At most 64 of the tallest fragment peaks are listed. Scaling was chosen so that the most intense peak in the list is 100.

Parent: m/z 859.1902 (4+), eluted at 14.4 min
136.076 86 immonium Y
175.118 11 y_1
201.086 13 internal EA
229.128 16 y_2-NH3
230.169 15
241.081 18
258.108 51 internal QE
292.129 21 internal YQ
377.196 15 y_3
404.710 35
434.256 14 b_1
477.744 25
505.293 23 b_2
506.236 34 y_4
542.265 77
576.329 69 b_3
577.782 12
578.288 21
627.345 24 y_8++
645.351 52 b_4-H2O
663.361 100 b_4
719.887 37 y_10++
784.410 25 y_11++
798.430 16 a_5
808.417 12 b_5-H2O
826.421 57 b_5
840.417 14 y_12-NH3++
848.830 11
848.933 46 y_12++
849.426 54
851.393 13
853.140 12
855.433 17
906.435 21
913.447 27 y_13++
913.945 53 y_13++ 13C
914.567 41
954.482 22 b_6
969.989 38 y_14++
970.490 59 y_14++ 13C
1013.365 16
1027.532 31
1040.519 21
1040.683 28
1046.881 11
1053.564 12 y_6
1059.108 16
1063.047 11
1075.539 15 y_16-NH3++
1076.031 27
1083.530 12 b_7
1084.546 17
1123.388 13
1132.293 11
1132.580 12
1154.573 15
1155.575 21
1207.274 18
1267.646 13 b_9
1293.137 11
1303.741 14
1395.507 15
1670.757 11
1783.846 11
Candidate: [TMTpro]-EAASYQEALAR[Deamidated]LEEEGQSLK[TMTpro]DEMAR
Posterior probability: 0.99
Alternatives: none
Elemental formula: C133[13C]14H239N35[15N]4O52S
Calculated monoisotopic mass: 3432.7328 Da
Precursor error: -0.3 ppm
Share of listed intensity explained: 59%
Bonds covered: 18 of 24
Protein's organism: Homo sapiens
Observed mass: 3432.732 Da

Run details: The sample was obtained from Homo sapiens. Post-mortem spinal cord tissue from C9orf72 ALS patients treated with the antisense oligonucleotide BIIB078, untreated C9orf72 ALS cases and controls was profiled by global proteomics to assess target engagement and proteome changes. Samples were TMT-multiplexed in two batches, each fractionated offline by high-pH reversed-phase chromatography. Sample conditions: run type: fraction series; material: spinal cord tissue; extract: high-pH reversed-phase peptide fraction; fraction: 58. The digest was prepared with trypsin. Which instrument and fragmentation? Orbitrap Astral and HCD.